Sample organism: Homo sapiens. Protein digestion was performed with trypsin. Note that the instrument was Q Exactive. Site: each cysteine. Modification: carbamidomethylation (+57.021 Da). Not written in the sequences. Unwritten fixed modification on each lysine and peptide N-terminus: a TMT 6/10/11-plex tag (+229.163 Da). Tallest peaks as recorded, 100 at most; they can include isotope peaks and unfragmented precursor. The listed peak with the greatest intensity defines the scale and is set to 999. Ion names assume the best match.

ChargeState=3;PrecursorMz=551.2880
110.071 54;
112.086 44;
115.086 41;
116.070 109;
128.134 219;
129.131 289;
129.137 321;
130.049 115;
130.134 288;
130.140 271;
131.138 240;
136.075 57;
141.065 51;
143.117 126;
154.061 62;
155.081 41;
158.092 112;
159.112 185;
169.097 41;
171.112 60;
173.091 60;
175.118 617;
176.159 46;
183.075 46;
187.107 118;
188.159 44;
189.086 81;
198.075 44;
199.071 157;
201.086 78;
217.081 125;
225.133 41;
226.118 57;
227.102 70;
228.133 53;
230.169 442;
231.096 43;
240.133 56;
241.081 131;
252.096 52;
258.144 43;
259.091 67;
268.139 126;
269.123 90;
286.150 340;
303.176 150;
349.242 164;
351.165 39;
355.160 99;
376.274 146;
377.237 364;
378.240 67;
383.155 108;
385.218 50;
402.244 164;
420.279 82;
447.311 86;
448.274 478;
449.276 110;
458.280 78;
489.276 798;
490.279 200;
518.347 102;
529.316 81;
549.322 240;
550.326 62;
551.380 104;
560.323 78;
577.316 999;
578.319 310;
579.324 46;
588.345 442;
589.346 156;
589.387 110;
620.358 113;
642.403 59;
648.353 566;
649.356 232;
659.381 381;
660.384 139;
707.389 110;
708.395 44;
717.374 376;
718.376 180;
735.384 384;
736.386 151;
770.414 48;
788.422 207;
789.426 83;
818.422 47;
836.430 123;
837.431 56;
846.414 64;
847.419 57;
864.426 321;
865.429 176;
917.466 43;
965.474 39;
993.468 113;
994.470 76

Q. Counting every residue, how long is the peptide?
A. The peptide is 13 residues long.

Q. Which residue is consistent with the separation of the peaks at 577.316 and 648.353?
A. The residue matching the gap of 71.037 is alanine (A), residue mass 71.037.

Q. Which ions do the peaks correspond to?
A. 112.09 = imm(R-NH3); 128.13 = tag reporter; 129.13 = tag reporter; 129.14 = tag reporter; 130.13 = tag reporter; 130.14 = tag reporter; 131.14 = tag reporter; 143.12 = int AV-CO; 158.09 = y1-NH3; 159.11 = int VS-CO; 169.10 = int VS-H2O; 171.11 = int AV; 173.09 = int AE-CO; 175.12 = y1; 183.08 = int AE-H2O; 187.11 = int VS; 189.09 = int SE-CO; 199.07 = int SE-H2O; 201.09 = int AE; 217.08 = int SE; 228.13 = int VQ; 230.17 = intact tag; 231.10 = int EE-CO; 240.13 = int AVS-H2O; 241.08 = int EE-H2O; 258.14 = int AVS; 259.09 = int EE; 286.15 = y2-NH3; 303.18 = y2; 349.24 = a1; 377.24 = b1; 378.24 = b1 isotope; 385.22 = y3-NH3; 402.24 = y3; 420.28 = a2; 448.27 = b2; 449.28 = b2 isotope; 489.28 = y4; 490.28 = y4 isotope; 549.32 = a3; 550.33 = a3 isotope; 577.32 = b3; 578.32 = b3 isotope; 579.32 = b3 2nd isotope; 588.35 = y5; 589.35 = y5 isotope; 620.36 = a4; 648.35 = b4; 649.36 = b4 isotope; 659.38 = y6; 660.38 = y6 isotope; 707.39 = a5; 708.40 = a5 isotope; 717.37 = b5-H2O; 718.38 = b5-H2O isotope; 735.38 = b5; 736.39 = b5 isotope; 770.41 = y7-H2O; 788.42 = y7; 789.43 = y7 isotope; 836.43 = a6; 837.43 = a6 isotope; 846.41 = b6-H2O; 847.42 = b6-H2O isotope; 864.43 = b6; 865.43 = b6 isotope; 917.47 = y8; 965.47 = a7; 993.47 = b7; 994.47 = b7 isotope

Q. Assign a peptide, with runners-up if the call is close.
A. FAEASEEAVSVQR
Posterior probability: 0.99

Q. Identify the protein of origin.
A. CAP-Gly domain-containing linker protein 1 (CLIP1, P30622), residues 860 to 872.

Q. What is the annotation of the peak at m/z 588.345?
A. That's y5 at m/z 588.345, in other words the last 5 residues (VSVQR), charge 1+.

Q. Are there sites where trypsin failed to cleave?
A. There are none.

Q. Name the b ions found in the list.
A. b1, b2, b3, b4, b5, b6 and b7.